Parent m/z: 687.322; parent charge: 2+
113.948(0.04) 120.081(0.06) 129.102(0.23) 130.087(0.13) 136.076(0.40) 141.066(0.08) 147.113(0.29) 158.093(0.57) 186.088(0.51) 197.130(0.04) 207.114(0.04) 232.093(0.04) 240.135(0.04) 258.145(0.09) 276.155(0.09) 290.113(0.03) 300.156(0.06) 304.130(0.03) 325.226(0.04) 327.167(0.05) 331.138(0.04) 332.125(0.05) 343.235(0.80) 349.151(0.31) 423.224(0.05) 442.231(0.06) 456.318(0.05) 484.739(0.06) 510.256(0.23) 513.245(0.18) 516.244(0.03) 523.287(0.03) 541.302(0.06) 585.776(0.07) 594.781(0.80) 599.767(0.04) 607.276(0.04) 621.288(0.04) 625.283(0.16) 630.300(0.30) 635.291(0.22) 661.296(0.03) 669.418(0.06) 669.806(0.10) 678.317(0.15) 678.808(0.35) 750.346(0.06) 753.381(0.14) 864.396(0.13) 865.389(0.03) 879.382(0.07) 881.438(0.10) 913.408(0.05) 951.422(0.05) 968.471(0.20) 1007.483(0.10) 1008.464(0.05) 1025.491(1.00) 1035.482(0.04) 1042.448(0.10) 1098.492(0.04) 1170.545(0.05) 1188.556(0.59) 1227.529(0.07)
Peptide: NAYGSQKDSFEK, 0.99
PTMs: none
Theoretical neutral mass: 1372.6259 Da
Share of listed intensity explained: 75%
Backbone bonds with an ion: 11 of 11
Neutral mass: 1372.629 Da
Peak annotations: Imm-F at 120.081 | y1-H2O at 129.102 | y1-NH3 at 130.087 | Imm-Y at 136.076 | y1 at 147.113 | a2 at 158.093 | b2 at 186.088 | y2-H2O at 258.145 | y2 at 276.155 | b3-H2O at 331.138 | b3-NH3 at 332.125 | b3 at 349.151 | y3 at 423.224 | y8++ at 484.739 | y4 at 510.256 | y9++ at 513.245 | y10-H2O++ at 585.776 | y10++ at 594.781 | y5-H2O at 607.276 | y5 at 625.283 | y11++ at 630.300 | precursor-H2O++ at 678.317 | precursor-NH3++ at 678.808 | y6 at 753.381 | y7 at 881.438 | b9 at 951.422 | y8 at 968.471 | y9-H2O at 1007.483 | y9-NH3 at 1008.464 | y9 at 1025.491 | b10 at 1098.492 | y10-H2O at 1170.545 | y10 at 1188.556 | b11 at 1227.529

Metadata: The study covers Nitratidesulfovibrio vulgaris str. Hildenborough and Methanococcus maripaludis S2. Recorded for this sample: treatment: monoculture; material: whole cells; medium: CCMA medium, anaerobic, 37 °C; time: stationary phase. Proteolytic enzyme: trypsin. The instrument in this experiment was Orbitrap Exploris 480; ions were fragmented by HCD.